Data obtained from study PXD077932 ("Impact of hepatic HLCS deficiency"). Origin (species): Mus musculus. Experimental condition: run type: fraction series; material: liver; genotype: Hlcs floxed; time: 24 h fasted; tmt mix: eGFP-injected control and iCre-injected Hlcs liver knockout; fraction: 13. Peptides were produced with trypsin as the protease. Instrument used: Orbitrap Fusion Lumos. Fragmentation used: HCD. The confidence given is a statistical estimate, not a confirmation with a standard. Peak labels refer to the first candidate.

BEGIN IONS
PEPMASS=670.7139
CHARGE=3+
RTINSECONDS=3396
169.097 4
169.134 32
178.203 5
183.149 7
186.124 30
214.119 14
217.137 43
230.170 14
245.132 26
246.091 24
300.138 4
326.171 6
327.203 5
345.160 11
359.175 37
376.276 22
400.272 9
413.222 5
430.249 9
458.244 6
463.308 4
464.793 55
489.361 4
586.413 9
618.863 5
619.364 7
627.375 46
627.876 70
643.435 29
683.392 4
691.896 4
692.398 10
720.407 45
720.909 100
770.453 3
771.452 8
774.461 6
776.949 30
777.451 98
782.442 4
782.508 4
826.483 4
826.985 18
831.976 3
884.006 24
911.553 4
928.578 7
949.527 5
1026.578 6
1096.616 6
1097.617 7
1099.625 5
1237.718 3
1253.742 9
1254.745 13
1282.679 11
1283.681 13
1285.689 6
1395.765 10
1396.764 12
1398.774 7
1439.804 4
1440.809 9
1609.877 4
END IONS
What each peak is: 376.276 -> y1 +K(tmt), 489.361 -> y2 +I, 586.413 -> y3 +P, 643.435 -> y4 +G, 400.272 -> y5++ +R, 928.578 -> y6 +E, 464.793 -> y6++, 1253.742 -> y9 +PID, 627.375 -> y9++, 691.896 -> y10++ +E, 1439.804 -> y11 +G, 720.407 -> y11++, 776.949 -> y12++ +I, 826.483 -> y13++ +V, 245.132 -> b2 +IM, 359.175 -> b3 +N, 458.244 -> b4 +V, 782.508 -> y5-NH3, 911.553 -> y6-NH3, 1026.578 -> y7-NH3, 618.863 -> y9-NH3++, 949.527 -> b9-H2O, 217.137 -> a2, 430.249 -> a4, 326.171 -> internal PID, 327.203 -> internal NVI, 345.160 -> internal MNV, 230.170 -> intact tag, 619.364 -> y9-NH3++ M+1, 627.876 -> y9++ M+1, 1254.745 -> y9 M+1
Candidates, best first:
#1 IMNVIGEPIDERGPIK(tmt), probability 99%
PTMs: a TMT 6/10/11-plex tag on K16 | Monoisotopic mass: 2009.1182 Da | Error: +0.8 ppm | Measured neutral mass: 2009.120 Da | Order taken from the database: I1-M2, P8-D10